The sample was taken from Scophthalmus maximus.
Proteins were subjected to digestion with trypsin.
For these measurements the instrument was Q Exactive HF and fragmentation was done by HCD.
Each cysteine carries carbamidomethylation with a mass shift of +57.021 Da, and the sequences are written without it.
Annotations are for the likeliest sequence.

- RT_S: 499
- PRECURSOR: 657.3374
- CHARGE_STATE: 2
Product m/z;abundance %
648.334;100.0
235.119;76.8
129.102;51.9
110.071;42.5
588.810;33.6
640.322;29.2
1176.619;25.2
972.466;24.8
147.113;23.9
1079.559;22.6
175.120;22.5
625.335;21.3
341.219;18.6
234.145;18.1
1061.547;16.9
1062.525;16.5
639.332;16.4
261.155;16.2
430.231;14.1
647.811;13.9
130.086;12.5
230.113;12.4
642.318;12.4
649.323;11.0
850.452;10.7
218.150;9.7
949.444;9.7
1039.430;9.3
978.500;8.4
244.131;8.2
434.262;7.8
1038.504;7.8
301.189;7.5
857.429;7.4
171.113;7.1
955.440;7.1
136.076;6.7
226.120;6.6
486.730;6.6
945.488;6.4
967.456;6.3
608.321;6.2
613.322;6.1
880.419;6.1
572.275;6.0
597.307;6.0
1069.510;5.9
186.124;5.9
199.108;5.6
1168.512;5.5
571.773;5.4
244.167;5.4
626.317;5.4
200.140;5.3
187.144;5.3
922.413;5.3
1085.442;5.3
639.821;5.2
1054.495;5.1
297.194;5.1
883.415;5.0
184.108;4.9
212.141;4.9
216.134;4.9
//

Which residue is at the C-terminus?
Lysine (K)

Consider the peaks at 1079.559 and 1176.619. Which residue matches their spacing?
Delta = 97.060; match: proline (P) (residue mass 97.053).

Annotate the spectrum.
mz,ion
147.113,y1 +K
234.145,y2 +S
434.262,y4 +SL
850.452,y8
1079.559,y10 +TQ
1176.619,y11 +P
588.810,y11 2+
235.119,b2 +HP
880.419,b8
967.456,b9 +S
129.102,y1-H2O
130.086,y1-NH3
216.134,y2-H2O
1061.547,y10-H2O
949.444,b9-H2O
1062.525,b10-H2O
648.334,prec-H2O 2+
171.113,int(PT-CO)
199.108,int(PT)
230.113,int(TQ)
110.071,imm. H

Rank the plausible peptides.
HPTQSSIESLSK, 99%

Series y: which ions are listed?
y1, y2, y4, y8, y10 and y11.

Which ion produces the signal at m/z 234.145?
mz=234.145; ion=y2; description=the last 2 residues (SK), charge 1+

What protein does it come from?
Putative ceramide synthase 2-like (SMAX5B_015792, A0A2U9CXZ4), residues 108 to 119; it is shared, with other genes numbering 1.

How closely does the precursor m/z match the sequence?
-1.6 ppm, based on a calculated m/z of 657.3384.